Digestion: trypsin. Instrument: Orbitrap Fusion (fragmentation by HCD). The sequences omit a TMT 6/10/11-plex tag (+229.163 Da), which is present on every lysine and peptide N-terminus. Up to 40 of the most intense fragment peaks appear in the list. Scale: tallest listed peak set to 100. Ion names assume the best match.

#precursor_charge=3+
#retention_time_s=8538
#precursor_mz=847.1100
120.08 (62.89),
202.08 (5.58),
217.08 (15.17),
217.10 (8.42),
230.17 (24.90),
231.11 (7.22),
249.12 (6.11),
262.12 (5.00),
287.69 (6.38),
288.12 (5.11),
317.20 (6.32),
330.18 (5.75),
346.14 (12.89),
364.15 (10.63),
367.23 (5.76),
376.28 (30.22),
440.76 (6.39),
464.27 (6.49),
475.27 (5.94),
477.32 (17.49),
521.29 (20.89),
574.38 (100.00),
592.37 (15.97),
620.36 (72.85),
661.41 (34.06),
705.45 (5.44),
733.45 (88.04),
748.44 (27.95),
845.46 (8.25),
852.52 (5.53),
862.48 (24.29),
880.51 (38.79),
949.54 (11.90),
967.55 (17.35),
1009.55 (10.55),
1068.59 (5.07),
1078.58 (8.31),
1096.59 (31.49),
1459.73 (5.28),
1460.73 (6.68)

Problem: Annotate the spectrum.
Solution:
* 376.28 = y1
* 477.32 = y2
* 574.38 = y3
* 287.69 = y3++
* 661.41 = y4
* 748.44 = y5
* 862.48 = y6
* 1009.55 = y7
* 317.20 = b1
* 464.27 = b2
* 521.29 = b3
* 620.36 = b4
* 733.45 = b5
* 880.51 = b6
* 967.55 = b7
* 1096.59 = b8
* 1459.73 = b11
* 845.46 = y6-NH3
* 949.54 = b7-H2O
* 1078.58 = b8-H2O
* 592.37 = a4
* 705.45 = a5
* 852.52 = a6
* 1068.59 = a8
* 202.08 = internal NS
* 217.08 = internal SE
* 231.11 = internal FT-H2O
* 249.12 = internal FT
* 262.12 = internal FN
* 288.12 = internal TDA
* 346.14 = internal FSE-H2O
* 364.15 = internal FSE
* 120.08 = imm(F)
* 230.17 = cleaved tag
* 1460.73 = b11 iso1

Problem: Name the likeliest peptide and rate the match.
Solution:
1) SFGVLFSEFTDAFNSSPTK [0.99]

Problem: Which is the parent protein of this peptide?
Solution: Hermes, isoform A (hrm, Q7JWI7), residues 75 to 93.

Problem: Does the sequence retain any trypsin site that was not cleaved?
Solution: Zero.

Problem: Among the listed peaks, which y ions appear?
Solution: y1, y2, y3, y4, y5, y6 and y7.

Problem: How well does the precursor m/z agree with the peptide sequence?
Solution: The theoretical value, m/z 847.1089, yields a relative error of +1.3 ppm.